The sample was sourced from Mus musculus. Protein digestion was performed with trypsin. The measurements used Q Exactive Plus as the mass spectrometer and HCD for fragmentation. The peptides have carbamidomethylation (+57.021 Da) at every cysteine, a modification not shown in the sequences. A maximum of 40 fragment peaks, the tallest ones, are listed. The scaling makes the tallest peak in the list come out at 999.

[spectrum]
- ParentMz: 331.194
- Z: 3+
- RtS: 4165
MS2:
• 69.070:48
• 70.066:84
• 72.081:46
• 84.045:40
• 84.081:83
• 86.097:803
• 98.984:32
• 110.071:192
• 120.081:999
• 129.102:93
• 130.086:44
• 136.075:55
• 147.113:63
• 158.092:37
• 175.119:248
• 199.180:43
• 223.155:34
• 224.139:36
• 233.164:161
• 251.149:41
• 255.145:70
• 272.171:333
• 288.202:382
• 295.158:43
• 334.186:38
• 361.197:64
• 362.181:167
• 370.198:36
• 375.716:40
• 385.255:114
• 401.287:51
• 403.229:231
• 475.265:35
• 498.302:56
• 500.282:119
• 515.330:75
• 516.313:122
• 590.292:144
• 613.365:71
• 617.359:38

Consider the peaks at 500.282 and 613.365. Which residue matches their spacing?
A residue mass of 113.084, that of leucine or isoleucine (L/I), matches the observed gap of 113.083.

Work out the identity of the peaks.
imm. L/I 86.097
y(2)+ 272.171
y(1)+ 175.119
imm. H 110.071
b(3)-NH3+ 362.181
b(5)-NH3+ 590.292
y(4)+ 500.282
y(3)+ 385.255
imm. P 70.066
y(5)+ 613.365
y(2)-NH3+ 255.145
b(3)-H2O+ 361.197
b(5)-H2O++ 295.158
int IH 251.149
y(6)++ 375.716
imm. Q-NH3 84.045
y(1)-NH3+ 158.092
b(2)-H2O+ 224.139
b(4)-NH3+ 475.265
int IH-CO 223.155

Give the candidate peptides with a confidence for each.
QIHIDIPR - secure

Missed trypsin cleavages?
None.

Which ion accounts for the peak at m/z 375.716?
At m/z 375.716 the ion is y(6)++, which denotes the last 6 residues (HIDIPR), charge 2+.

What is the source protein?
TBC1 domain family member 22A (Tbc1d22a, Q8R5A6), residues 278 to 285; the same sequence is also encoded elsewhere (other genes: 1).